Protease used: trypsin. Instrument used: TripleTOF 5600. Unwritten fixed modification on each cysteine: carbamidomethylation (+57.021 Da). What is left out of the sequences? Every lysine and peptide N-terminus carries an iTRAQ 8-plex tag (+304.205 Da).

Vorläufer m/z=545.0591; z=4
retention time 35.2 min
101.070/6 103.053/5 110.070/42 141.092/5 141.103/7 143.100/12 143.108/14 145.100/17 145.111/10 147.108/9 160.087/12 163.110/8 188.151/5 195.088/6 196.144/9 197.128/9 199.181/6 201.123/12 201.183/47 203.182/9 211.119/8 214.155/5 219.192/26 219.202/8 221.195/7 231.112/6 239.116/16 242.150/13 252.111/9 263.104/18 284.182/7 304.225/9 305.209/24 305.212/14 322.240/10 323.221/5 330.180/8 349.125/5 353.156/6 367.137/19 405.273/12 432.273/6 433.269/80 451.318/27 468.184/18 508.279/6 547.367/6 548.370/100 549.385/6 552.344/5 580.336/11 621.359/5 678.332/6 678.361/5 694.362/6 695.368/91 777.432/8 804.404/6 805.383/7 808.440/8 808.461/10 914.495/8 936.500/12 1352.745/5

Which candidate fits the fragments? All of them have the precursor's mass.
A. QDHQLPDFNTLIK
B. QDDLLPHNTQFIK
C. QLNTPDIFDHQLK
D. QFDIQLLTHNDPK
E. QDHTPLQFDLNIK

Best fit: D

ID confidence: firm
Ion assignments: 101.070 immonium Q, 110.070 immonium H, 214.155 int(IQ-CO), 242.150 int(IQ), 252.111 int(HN), 263.104 int(FD), 305.212 cleaved tag, 353.156 int(THN), 367.137 int(HND), 405.273 a1, 433.269 b1, 451.318 y1, 468.184 int(THND), 508.279 y6++, 548.370 y2, 552.344 a2, 580.336 b2, 621.359 y8++, 678.332 b3-NH3, 695.368 b3, 777.432 y4, 808.461 b4, 914.495 y5, 936.500 b5, 1352.745 y9-NH3